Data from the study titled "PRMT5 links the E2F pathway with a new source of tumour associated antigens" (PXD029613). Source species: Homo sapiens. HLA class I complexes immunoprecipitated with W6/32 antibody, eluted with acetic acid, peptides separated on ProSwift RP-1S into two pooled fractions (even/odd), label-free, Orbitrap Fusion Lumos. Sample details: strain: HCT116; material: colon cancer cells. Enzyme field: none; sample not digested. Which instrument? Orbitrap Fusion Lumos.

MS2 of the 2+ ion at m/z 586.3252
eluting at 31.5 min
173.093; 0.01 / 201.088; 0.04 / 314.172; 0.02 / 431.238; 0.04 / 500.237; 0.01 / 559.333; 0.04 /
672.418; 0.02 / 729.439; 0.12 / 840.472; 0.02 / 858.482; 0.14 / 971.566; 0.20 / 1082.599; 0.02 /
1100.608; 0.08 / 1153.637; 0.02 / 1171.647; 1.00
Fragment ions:
- 431.238: y4
- 559.333: y5
- 672.418: y6
- 729.439: y7
- 858.482: y8
- 971.566: y9
- 1100.608: y10
- 201.088: b2
- 314.172: b3
- 500.237: b5
- 1082.599: b10
- 840.472: y8-H2O
- 173.093: a2
- 1171.647: precursor
Leading candidate: AEIEGLKGQRA
Confidence in the match: almost certain, 99%
Other candidates: none in contention
Calculated monoisotopic mass: 1170.6357 Da
Matched intensity: 99%
Bonds covered: 8 of 10
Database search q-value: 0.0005
From protein: Keratin, type II cytoskeletal 8 (KRT8, P05787)